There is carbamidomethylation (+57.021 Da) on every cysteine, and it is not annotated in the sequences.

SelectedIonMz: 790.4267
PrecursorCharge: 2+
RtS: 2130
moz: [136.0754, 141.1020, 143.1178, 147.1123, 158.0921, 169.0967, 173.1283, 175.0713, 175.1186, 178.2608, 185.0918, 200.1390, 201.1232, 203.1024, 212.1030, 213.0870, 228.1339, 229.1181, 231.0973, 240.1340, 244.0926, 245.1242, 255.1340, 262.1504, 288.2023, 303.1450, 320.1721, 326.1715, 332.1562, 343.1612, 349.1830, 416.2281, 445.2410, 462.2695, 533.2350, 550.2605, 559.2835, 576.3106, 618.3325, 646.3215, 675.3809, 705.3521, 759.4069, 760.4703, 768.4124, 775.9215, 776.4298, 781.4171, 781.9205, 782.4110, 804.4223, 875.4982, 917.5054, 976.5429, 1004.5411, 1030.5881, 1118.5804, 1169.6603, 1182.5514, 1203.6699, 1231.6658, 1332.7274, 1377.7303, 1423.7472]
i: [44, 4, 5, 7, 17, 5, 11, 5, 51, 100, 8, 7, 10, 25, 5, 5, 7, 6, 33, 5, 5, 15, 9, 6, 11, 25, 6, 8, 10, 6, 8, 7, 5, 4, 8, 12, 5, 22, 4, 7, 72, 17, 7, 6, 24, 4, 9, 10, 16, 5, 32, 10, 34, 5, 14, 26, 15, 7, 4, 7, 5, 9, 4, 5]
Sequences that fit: {"TEYRLIVENLSSR": "firm"}
Modified residues: none
Formula: C68H114N20O23
Monoisotopic mass: 1578.8366 Da
Precursor mass error: +1.4 ppm
Backbone bonds with an ion: 10 of 12
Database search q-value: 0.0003
Precursor neutral mass: 1578.839 Da
Ions assigned: 675.3809 [y11^2] | 175.1186 [y1] | 136.0754 [Y immonium] | 917.5054 [y8] | 231.0973 [b2] | 804.4223 [y7] | 1030.5881 [y9] | 203.1024 [a2] | 576.3106 [y5] | 158.0921 [y1-NH3] | 705.3521 [y6] | 781.9205 [precursor-H2O^2 M+1] | 1118.5804 [b9] | 245.1242 [y2-NH3] | 1004.5411 [b8] | 550.2605 [b4] | 173.1283 [LS-CO internal] | 875.4982 [b7] | 332.1562 [y3-NH3] | 781.4171 [precursor-H2O^2] | 201.1232 [LS internal] | 1332.7274 [y11-NH3] | 776.4298 [b6] | 349.1830 [y3] | 533.2350 [b4-NH3] | 1169.6603 [y10-NH3] | 1203.6699 [a10] | 759.4069 [b6-NH3] | 200.1390 [NL-CO internal] | 646.3215 [b5-NH3] | 228.1339 [NL internal] | 343.1612 [VEN internal] | 229.1181 [VE internal] | 320.1721 [YR internal] | 262.1504 [y2] | 559.2835 [y5-NH3] | 976.5429 [a8] | 244.0926 [EN internal] | 1231.6658 [b10] | 445.2410 [y4-NH3] | 213.0870 [b2-H2O] | 175.0713 [SS internal] | 462.2695 [y4]

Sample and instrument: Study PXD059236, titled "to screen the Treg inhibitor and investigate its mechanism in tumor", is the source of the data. Biological source: Homo sapiens. The study repurposes the cardiac glycoside Lanatoside C (Lac) as an inhibitor of the FOXP3/RUNX1 complex in regulatory T cells. Lac causes proteasomal degradation of RUNX1. To find the E3 ligase responsible, HEK293T cells expressing tagged RUNX1 were treated with MG132 and Lac, and RUNX1 immunoprecipitates (with IgG control) were analysed by IP-MS in three biological replicates. Protein digestion was performed with trypsin. The instrument in this experiment was Orbitrap Fusion Lumos; ions were fragmented by HCD.